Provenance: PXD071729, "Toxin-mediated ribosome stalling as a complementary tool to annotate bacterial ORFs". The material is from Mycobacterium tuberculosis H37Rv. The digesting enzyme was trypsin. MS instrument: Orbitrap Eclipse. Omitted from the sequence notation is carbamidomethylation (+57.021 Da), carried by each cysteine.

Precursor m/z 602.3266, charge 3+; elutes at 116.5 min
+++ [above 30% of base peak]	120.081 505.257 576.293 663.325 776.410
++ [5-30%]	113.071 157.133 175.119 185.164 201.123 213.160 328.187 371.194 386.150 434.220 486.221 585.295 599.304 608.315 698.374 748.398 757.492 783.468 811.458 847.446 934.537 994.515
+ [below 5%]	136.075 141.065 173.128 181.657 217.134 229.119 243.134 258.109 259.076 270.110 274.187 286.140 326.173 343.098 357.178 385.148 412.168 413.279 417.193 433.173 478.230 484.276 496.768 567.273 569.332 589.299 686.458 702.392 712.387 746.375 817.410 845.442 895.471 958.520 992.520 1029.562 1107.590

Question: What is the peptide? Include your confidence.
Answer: IVDIGAELFAISAACVR [high]

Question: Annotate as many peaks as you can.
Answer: Imm-F = 120.081, IS-CO internal = 173.128, y1+ = 175.119, a2+ = 185.164, IS internal = 201.123, b2+ = 213.160, DI internal = 229.119, EL internal = 243.134, GAE internal = 258.109, y2+ = 274.187, DIG internal = 286.140, b3+ = 328.187, DIGA internal = 357.178, IGAE internal = 371.194, y3-NH3+ = 417.193, y3+ = 434.220, y4+ = 505.257, b6+ = 569.332, y5+ = 576.293, y6+ = 663.325, b7+ = 698.374, y7+ = 776.410, b8+ = 811.458, y8+ = 847.446, b9+ = 958.520, y9+ = 994.515, b10+ = 1029.562, y10+ = 1107.590